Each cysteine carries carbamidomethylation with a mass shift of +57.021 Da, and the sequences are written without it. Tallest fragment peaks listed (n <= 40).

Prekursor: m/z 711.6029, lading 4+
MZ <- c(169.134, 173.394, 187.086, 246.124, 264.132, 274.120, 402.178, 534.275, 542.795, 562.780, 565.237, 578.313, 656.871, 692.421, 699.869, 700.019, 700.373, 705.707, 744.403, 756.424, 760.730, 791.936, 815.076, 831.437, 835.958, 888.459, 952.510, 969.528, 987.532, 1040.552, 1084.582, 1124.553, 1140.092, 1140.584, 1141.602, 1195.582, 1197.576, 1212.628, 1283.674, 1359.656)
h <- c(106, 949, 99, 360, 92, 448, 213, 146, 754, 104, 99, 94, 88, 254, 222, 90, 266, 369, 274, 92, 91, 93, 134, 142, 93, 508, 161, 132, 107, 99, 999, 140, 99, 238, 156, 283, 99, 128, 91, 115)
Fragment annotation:
* 534.275 = y4
* 744.403 = y6 +PI
* 831.437 = y7 +S
* 888.459 = y8 +G
* 987.532 = y9 +V
* 1084.582 = y10 +P
* 542.795 = y10^2
* 578.313 = y11^2 +A
* 1212.628 = y12 +G
* 1283.674 = y13 +A
* 1140.092 = y23^2
* 274.120 = b2 +SW
* 402.178 = b3 +Q
* 565.237 = b4 +Y
* 969.528 = y9-H2O
* 246.124 = a2
* 1140.584 = y23^2 M+1
Candidate: SWQYPAVGHTVNGYAGAPVGSPIYHSK
Chance of being right: 90%
Modifications: none; Precursor error: -0.1 ppm; Matched intensity: 54%; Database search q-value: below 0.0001; Protein match: Uncharacterized protein (FEAC_15460, A0A0D8FV03); Organism: Ferrimicrobium acidiphilum; Order not shown by the fragments: S1-W2, P5-Y14, P22-I23, Y24-K27

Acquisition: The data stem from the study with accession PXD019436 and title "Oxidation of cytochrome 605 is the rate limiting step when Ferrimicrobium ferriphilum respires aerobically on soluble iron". organism=Ferrimicrobium acidiphilum DSM 19497. Experimental condition: run type: fraction series; strain: DSM 19497; material: cells; fraction: basic reverse phase fraction 01. Proteolysis: trypsin. Instrument = Orbitrap Fusion; fragmentation = HCD.